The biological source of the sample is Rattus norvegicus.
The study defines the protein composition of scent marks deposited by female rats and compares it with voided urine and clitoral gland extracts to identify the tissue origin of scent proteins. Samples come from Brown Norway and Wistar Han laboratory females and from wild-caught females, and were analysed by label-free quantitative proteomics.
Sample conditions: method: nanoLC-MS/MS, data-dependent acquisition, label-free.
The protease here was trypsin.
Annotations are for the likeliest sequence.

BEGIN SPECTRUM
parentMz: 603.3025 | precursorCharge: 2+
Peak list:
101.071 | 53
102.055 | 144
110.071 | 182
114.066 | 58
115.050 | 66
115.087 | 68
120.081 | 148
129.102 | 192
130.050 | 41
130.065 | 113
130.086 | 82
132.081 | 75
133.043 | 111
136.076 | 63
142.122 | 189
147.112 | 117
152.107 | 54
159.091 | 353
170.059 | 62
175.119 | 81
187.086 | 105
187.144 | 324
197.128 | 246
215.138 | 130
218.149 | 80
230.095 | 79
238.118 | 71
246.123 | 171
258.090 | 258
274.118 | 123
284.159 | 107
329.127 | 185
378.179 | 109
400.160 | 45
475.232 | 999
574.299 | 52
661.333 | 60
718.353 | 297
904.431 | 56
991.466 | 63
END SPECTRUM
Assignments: 147.112: y1, 218.149: y2, 378.179: y3, 475.232: y4, 574.299: y5, 661.333: y6, 718.353: y7, 904.431: y8, 991.466: y9, 215.138: b2, 129.102: y1-H2O, 130.086: y1-NH3, 197.128: b2-H2O, 284.159: b3-H2O, 187.144: a2, 230.095: internal PC[Carbamidomethyl]-CO, 246.123: internal SW-CO, 258.090: internal PC[Carbamidomethyl], 274.118: internal SW, 329.127: internal PC[Carbamidomethyl]A, 133.043: C(cam) immonium, 159.091: W immonium
Candidate: ITSWGSVPC[Carbamidomethyl]AK [firm]
Bond coverage: 9 of 10; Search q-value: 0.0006; Neutral mass: 1204.590 Da; Termini: one end was not made by the enzyme; Residues the ladder does not order: I1-T2